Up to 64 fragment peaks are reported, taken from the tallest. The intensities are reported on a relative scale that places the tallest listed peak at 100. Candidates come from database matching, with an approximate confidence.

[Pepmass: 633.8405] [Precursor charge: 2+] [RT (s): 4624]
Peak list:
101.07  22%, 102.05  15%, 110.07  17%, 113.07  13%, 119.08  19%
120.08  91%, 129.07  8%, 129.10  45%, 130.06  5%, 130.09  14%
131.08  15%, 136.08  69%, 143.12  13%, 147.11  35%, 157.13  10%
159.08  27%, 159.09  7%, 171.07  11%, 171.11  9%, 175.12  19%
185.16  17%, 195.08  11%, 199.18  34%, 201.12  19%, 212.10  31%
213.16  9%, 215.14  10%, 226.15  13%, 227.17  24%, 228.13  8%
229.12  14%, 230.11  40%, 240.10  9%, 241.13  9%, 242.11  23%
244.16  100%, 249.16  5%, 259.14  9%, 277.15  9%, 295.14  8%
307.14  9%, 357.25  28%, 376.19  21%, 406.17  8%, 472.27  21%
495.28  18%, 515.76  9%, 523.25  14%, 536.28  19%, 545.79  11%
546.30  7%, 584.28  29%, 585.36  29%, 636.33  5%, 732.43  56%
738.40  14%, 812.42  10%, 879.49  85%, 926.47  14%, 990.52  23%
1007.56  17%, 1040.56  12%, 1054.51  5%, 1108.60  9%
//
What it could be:
1. ASTQFFLDLPK 99%
Modified residues: none
Formula: C60H91N13O17
Cleavages seen: 9 of 10
Species: Nasonia vitripennis
Matched peaks: 101.07: imm Q, 120.08: imm F, 129.10: y_1-H2O, 130.09: y_1-NH3, 131.08: a_2, 147.11: y_1, 159.08: b_2, 201.12: int LD-CO, 212.10: int TQ-H2O, 226.15: y_2-H2O, 229.12: int LD, 230.11: int TQ, 242.11: b_3-H2O, 244.16: y_2, 295.14: int FF, 357.25: y_3, 376.19: int FLD, 472.27: y_4, 495.28: y_8-H2O(2+), 523.25: int FFLD, 545.79: y_9-H2O(2+), 585.36: y_5, 732.43: y_6, 879.49: y_7, 990.52: y_8-NH3, 1007.56: y_8, 1108.60: y_9

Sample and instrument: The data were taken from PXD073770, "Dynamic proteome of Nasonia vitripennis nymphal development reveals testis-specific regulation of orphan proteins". The sample material stems from Nasonia vitripennis. Proteins were cut into peptides with trypsin. Data acquired on Q Exactive HF.